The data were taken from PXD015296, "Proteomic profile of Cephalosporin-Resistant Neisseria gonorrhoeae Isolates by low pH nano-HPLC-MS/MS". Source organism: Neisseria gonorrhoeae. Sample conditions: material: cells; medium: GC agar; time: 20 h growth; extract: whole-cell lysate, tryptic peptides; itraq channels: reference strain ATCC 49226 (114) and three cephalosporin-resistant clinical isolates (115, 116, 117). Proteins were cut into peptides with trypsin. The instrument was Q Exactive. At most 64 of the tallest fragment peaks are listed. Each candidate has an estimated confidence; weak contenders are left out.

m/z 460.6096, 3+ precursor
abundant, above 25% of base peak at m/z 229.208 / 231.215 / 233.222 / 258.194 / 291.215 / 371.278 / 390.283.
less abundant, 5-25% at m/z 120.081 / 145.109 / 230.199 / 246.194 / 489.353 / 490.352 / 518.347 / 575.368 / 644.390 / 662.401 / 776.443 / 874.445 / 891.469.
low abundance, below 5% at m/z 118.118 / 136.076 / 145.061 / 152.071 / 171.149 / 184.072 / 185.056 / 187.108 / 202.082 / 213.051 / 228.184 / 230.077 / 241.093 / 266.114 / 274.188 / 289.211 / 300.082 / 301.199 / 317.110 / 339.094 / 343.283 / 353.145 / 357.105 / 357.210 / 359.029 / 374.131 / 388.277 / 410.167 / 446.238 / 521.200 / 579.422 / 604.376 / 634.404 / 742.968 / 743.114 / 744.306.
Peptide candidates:
- (+144.10)-LLFGSNDVVK(+144.10), probability 0.99
Modifications: an iTRAQ 4-plex tag on the N-terminus and an iTRAQ 4-plex tag on K10
Chemical formula: C58[13C]6H106N14[15N]2O17
Precursor mass error: +0.4 ppm
Intensity explained: 73%
Bond coverage: 9 of 9
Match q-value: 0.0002
Protein match: Putative ABC-transporter, ATP-binding protein (NCTC11421_01616, A0A378VWR1)
Organism: Neisseria gonorrhoeae
Measured neutral mass: 1378.807 Da
Order taken from the database: none
Fragment annotation: 120.08 [Imm-F]; 145.06 [internal GS]; 145.11 [tag ion]; 184.07 [internal SN-H2O]; 202.08 [internal SN]; 230.08 [internal ND]; 230.20 [a1]; 258.19 [b1]; 274.19 [y1-NH3]; 291.22 [y1]; 317.11 [internal SND]; 343.28 [a2]; 371.28 [b2]; 374.13 [internal GSND]; 390.28 [y2]; 489.35 [y3]; 490.35 [a3]; 518.35 [b3]; 575.37 [b4]; 604.38 [y4]; 634.40 [a5]; 644.39 [b5-H2O]; 662.40 [b5]; 776.44 [b6]; 874.45 [b7-NH3]; 891.47 [b7]